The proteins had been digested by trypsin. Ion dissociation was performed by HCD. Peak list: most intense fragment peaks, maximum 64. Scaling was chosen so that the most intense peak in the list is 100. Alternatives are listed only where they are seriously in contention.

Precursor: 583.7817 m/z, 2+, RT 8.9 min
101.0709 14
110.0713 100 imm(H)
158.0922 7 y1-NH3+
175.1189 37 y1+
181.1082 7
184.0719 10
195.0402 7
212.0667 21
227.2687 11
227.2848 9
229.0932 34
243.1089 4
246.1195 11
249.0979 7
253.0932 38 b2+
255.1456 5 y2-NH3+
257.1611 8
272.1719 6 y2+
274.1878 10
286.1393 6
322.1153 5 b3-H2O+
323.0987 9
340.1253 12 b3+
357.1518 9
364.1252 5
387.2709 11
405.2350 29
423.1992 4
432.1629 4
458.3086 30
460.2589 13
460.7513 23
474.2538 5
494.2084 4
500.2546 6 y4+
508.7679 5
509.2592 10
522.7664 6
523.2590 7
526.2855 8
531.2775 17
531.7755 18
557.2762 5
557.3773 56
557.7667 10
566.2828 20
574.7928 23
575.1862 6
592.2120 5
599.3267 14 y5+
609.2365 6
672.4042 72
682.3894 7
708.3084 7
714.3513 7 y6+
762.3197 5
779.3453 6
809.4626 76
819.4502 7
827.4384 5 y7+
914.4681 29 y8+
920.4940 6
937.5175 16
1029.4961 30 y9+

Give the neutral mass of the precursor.
Neutral mass: 1165.549 Da; formula: (m/z − 1.00728) × 2.

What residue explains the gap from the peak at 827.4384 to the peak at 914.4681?
The gap comes to 87.0297. The residue that fits is serine (S), residue mass 87.0320.

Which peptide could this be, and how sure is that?
HDSLDVNNPR
ID confidence: 99%

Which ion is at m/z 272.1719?
Peak m/z 272.1719 -> y2+: the last 2 residues (PR), charge 1+.

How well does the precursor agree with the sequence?
Calculated m/z 583.7811 implies an error of +1.1 ppm.